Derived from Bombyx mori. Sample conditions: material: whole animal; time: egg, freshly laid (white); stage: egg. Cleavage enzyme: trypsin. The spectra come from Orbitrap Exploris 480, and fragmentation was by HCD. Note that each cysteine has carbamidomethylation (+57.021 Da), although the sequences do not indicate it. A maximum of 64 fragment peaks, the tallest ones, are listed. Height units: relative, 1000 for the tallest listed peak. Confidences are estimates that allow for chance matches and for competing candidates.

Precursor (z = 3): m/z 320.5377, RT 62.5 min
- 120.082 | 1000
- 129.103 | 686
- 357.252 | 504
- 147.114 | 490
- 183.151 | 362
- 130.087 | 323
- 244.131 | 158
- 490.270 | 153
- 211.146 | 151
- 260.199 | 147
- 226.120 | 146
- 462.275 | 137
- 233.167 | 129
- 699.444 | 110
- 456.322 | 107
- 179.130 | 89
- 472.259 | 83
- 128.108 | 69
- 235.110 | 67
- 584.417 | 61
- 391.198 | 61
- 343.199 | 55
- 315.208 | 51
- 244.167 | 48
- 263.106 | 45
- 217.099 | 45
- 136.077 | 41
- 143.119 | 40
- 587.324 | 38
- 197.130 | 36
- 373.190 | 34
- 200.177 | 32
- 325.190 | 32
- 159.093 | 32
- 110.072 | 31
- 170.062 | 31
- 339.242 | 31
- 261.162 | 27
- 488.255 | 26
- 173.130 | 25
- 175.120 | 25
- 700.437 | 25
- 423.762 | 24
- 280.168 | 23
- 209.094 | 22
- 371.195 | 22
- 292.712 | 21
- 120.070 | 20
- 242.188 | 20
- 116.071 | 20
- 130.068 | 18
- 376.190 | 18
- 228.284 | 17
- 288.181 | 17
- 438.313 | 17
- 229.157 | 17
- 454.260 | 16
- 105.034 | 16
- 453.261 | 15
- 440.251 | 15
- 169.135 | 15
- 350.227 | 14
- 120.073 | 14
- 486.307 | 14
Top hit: LFDKVPIK
Estimated probability: 0.99
Elemental formula: C47H78N10O11
Monoisotopic mass: 958.5852 Da
Precursor error: +6.4 ppm
Intensity explained: 80%
Backbone bonds with an ion: 7 of 7
Protein: Uncharacterized protein (e96h0303, Q402D2)
Protein's organism: Bombyx mori
Residues the ladder does not order: none
Peak annotations: 147.114 = y1 +K, 260.199 = y2 +I, 357.252 = y3 +P, 179.130 = y3++, 456.322 = y4 +V, 584.417 = y5 +K, 292.712 = y5++, 699.444 = y6 +D, 350.227 = y6++, 423.762 = y7++ +F, 261.162 = b2 +LF, 376.190 = b3 +D, 129.103 = y1-H2O, 130.087 = y1-NH3, 242.188 = y2-H2O, 339.242 = y3-H2O, 438.313 = y4-H2O, 244.131 = b4-NH3++, 233.167 = a2, 169.135 = int. VP-CO, 183.151 = int. PI-CO, 197.130 = int. VP, 211.146 = int. PI, 235.110 = int. FD-CO, 263.106 = int. FD, 343.199 = int. DKV, 391.198 = int. FDK, 440.251 = int. DKVP, 490.270 = int. FDKV, 120.082 = Imm-F